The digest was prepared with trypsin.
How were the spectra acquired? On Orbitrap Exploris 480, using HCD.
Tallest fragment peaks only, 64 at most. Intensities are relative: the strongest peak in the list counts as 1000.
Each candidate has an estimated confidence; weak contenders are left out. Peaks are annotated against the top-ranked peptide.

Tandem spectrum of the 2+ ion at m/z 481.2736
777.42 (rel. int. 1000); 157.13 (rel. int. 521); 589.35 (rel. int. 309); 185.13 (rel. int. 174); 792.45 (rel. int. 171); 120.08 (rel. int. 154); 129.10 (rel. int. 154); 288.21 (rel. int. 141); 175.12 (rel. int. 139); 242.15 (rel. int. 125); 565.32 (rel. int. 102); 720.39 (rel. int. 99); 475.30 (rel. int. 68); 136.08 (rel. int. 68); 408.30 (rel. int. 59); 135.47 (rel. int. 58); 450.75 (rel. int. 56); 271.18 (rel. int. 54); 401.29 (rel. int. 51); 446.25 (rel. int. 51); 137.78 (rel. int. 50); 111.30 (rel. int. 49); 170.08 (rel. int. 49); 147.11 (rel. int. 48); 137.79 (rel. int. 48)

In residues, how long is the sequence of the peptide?
9 residues long.

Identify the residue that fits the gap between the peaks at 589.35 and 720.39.
The interval measures 131.04 and matches methionine (M), residue mass 131.04.

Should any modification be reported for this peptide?
No, there is none to report.

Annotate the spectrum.
a2: 157.13
y1: 175.12
b2: 185.13
b3: 242.15
y2-NH3: 271.18
y2: 288.21
y3: 401.29
y5: 589.35
y6: 720.39
y7: 777.42

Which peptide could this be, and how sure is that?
{"ALGMGMLIR": 0.99}

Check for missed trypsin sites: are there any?
No.

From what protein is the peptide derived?
Stage III sporulation protein AA (DEACI_2492, A0A8S0X621), residues 248 to 256.